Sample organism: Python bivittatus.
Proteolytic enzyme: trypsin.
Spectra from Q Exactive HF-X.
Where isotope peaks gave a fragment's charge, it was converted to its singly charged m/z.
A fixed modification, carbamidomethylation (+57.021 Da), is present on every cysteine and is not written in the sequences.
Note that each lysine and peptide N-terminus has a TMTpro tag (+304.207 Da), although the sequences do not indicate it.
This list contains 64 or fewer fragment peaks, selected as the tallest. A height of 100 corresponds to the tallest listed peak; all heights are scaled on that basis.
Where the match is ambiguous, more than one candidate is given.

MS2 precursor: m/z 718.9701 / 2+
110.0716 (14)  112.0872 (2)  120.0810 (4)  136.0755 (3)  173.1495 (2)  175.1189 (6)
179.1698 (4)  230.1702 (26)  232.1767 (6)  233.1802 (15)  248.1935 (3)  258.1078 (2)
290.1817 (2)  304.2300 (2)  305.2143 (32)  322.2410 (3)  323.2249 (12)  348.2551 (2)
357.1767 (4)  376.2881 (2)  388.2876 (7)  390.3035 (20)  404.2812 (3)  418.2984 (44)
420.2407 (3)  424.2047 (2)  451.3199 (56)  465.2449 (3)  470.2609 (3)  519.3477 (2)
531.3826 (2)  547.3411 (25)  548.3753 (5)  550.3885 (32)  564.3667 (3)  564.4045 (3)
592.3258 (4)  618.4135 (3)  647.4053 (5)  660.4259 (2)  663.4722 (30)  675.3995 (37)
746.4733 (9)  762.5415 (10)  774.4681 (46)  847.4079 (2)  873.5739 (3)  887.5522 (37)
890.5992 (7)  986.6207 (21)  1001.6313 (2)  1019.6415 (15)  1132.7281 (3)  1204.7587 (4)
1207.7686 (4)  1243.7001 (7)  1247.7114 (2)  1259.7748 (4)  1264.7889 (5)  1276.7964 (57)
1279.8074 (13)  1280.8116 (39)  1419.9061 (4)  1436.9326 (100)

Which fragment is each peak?
258.11 internal EQ
305.21 intact tag
357.18 internal EQV
390.30 a1
418.30 b1
451.32 y1
470.26 internal EQVI
519.35 a2
547.34 b2
550.39 y2
647.41 a3
663.47 y3
675.40 b3
746.47 a4
762.54 y4
774.47 b4
873.57 y5-NH3
887.55 b5
890.60 y5
986.62 b6
1001.63 y6-H2O
1019.64 y6
1436.93 prec

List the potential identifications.
1) IEQVIVK - almost certain, 99%